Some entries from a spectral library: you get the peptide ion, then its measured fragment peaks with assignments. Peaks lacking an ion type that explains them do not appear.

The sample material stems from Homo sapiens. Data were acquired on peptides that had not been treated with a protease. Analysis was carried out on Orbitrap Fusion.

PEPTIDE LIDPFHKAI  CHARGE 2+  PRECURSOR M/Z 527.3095
mz:84.081 ab:0.01 "immonium K-NH3"; mz:86.096 ab:0.13 "immonium L/I"; mz:110.071 ab:0.05 "immonium H"; mz:199.180 ab:0.08 "a2"; mz:227.175 ab:0.02 "b2"; mz:342.202 ab:0.01 "b3"; mz:382.187 ab:0.02 "internal-PFH"; mz:468.293 ab:0.02 "y4"; mz:510.283 ab:0.02 "internal-PFHK"; mz:581.319 ab:0.02 "internal-PFHKA";
mz:712.414 ab:0.10 "y6"; mz:809.429 ab:0.01 "y7-H2O"; mz:827.439 ab:0.11 "y7"; mz:922.517 ab:0.02 "b8"; mz:940.524 ab:0.02 "y8"; mz:1053.610 ab:1.00 "prec"
Confidence in the match: secure

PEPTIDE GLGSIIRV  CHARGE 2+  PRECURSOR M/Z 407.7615
mz:86.096 ab:0.36 "immonium L/I"; mz:143.118 ab:0.48 "a2"; mz:171.113 ab:0.18 "b2"; mz:228.135 ab:0.03 "b3"; mz:240.134 ab:0.05 "internal-LGS-H2O"; mz:257.161 ab:0.03 "y2-NH3"; mz:258.145 ab:0.03 "internal-LGS"; mz:274.188 ab:0.03 "y2"; mz:297.156 ab:0.01 "b4-H2O"; mz:315.167 ab:0.03 "b4";
mz:370.245 ab:0.02 "y3-NH3"; mz:387.272 ab:0.13 "y3"; mz:410.240 ab:0.02 "b5-H2O"; mz:428.251 ab:0.02 "b5"; mz:500.356 ab:0.12 "y4"; mz:587.388 ab:0.11 "y5"; mz:626.399 ab:0.09 "y6-H2O"; mz:644.409 ab:1.00 "y6"; mz:697.436 ab:0.06 "b7"; mz:757.493 ab:0.01 "y7";
mz:814.515 ab:0.10 "prec"
Confidence in the match: secure

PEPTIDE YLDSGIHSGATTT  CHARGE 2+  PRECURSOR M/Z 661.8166
mz:110.071 ab:0.02 "immonium H"; mz:136.075 ab:0.10 "immonium Y"; mz:203.102 ab:0.01 "y2-H2O"; mz:221.113 ab:0.01 "y2"; mz:249.159 ab:0.08 "a2"; mz:277.155 ab:0.02 "b2"; mz:674.311 ab:0.02 "y7"; mz:931.443 ab:0.02 "y10"; mz:1001.469 ab:0.03 "b10"; mz:1028.464 ab:0.01 "y11-H2O";
mz:1046.476 ab:0.09 "y11"; mz:1084.507 ab:0.02 "b11-H2O"; mz:1102.515 ab:0.04 "b11"; mz:1185.555 ab:0.03 "b12-H2O"; mz:1203.563 ab:0.04 "b12"; mz:1322.621 ab:1.00 "prec"
Confidence in the match: secure